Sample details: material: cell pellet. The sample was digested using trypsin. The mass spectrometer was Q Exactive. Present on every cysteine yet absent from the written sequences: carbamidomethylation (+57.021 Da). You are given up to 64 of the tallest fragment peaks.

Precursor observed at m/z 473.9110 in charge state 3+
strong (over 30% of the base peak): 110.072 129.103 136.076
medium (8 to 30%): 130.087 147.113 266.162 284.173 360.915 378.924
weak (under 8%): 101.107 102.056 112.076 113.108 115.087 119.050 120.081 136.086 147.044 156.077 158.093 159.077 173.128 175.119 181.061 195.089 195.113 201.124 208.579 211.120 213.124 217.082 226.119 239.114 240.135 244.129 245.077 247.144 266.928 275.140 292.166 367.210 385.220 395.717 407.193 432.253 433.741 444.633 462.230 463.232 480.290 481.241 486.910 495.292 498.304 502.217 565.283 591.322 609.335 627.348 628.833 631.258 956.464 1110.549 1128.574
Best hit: YKDEEKELTHK (very high)
Modified residues: none
Molecular formula: C62H98N16O22
Monoisotopic mass: 1418.7042 Da
Precursor error: +4.9 ppm
Explained intensity: 75%
Protein match: Methyl-galactoside transport system permease (HMPREF9195_01201, A0AA87NM37)
Neutral mass: 1418.711 Da
Annotated peaks: 129.10 -> y1-H2O, 136.08 -> immonium Y, 110.07 -> immonium H, 130.09 -> y1-NH3, 266.16 -> y2-H2O, 147.11 -> y1, 284.17 -> y2, 239.11 -> internal TH, 217.08 -> internal DE-CO, 627.35 -> y5, 102.06 -> immonium E, 245.08 -> internal DE, 1110.55 -> y9-H2O, 407.19 -> b3, 385.22 -> y3, 609.34 -> y5-H2O, 101.11 -> immonium K, 628.83 -> y10++, 480.29 -> y4-H2O, 433.74 -> y7-H2O++, 292.17 -> b2, 498.30 -> y4, 502.22 -> internal KDEE, 367.21 -> y3-H2O, 275.14 -> b2-NH3, 244.13 -> internal KD, 481.24 -> internal ELTH, 211.12 -> internal TH-CO